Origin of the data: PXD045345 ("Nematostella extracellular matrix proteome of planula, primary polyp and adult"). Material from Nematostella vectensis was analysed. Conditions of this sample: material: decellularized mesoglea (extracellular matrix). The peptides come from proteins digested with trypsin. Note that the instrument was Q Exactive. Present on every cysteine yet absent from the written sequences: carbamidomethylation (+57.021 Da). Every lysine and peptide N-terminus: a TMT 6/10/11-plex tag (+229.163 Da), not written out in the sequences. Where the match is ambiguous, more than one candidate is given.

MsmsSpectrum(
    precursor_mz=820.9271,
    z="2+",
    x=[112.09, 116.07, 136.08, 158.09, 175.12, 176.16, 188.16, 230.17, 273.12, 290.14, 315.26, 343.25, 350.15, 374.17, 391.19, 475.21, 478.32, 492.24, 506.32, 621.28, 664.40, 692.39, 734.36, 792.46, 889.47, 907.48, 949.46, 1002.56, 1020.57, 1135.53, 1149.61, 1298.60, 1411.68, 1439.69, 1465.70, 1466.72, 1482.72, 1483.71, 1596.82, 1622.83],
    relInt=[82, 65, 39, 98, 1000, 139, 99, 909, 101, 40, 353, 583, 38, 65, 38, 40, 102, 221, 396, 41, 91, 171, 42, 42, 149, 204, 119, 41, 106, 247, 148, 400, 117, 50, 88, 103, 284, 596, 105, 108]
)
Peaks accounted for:
y1+ 175.12
y2+ 290.14
y3+ 391.19
y4+ 492.24
y5+ 621.28
y6+ 734.36
y8+ 949.46
y9+ 1135.53
y10+ 1298.60
b1+ 343.25
b2+ 506.32
b3+ 692.39
b5+ 907.48
b6+ 1020.57
b7+ 1149.61
b10+ 1466.72
y1-NH3+ 158.09
y2-NH3+ 273.12
y3-NH3+ 374.17
y4-NH3+ 475.21
b5-H2O+ 889.47
b6-H2O+ 1002.56
a1+ 315.26
a2+ 478.32
a3+ 664.40
YW internal 350.15
R-NH3 immonium 112.09
Y immonium 136.08
whole tag 230.17
First choice: LYWQSLETTDR
ID confidence: secure, 99%
Mods: only the fixed ones | Monoisotopic mass: 1639.8409 Da | Mass error: -0.7 ppm | Explained intensity: 78% | Bond coverage: 9 of 10 | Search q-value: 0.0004 | Protein: Uncharacterized protein (NEMVEDRAFT_v1g106609, A7S6K7) | Location: 203-213 | Organism: Nematostella vectensis | Observed mass: 1639.840 Da | Residues the ladder does not order: Q4-S5